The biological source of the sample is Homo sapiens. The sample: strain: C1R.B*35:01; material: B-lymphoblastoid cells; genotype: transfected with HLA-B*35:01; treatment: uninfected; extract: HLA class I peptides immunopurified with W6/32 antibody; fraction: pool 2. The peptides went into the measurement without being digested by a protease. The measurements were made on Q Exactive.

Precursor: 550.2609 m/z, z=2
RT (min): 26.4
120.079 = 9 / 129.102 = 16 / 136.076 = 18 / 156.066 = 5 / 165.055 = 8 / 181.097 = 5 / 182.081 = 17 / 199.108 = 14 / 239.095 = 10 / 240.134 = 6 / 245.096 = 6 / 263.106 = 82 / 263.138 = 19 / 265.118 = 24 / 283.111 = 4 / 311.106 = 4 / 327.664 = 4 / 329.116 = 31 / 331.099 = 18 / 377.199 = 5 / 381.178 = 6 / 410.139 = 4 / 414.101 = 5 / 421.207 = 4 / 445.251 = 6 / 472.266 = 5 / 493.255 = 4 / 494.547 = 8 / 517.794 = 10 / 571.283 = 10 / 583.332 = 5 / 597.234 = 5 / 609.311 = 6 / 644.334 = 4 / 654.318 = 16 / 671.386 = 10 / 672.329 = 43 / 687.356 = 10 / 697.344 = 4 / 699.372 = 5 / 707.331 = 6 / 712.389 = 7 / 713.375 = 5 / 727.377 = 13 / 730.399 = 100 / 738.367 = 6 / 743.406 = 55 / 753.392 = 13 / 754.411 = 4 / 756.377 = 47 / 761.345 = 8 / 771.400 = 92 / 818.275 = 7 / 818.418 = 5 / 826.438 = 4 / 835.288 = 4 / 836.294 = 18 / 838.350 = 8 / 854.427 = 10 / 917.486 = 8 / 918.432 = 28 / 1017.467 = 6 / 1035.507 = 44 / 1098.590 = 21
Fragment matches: y1+ +Y 182.081, y2+ +M[+15.9949] 329.116, b5+ 571.283, b6+ +T 672.329, b7+ +V 771.400, b8+ +M[+15.9949] 918.432, y2-CH4SO+ 265.118, y2-H2O+ 311.106, b6-H2O+ 654.318, b6-H2O++ 327.664, b7-H2O+ 753.392, b7-H2O++ 377.199, a6+ 644.334, a7+ 743.406, imm(Y) 136.076
Suggested sequence: RPTSETVM[+15.9949]Y
P(correct): 99%
Molecular formula: C46H74N12O17S
Measured neutral mass: 1098.507 Da
Order not fixed by the main ion series: R1-E5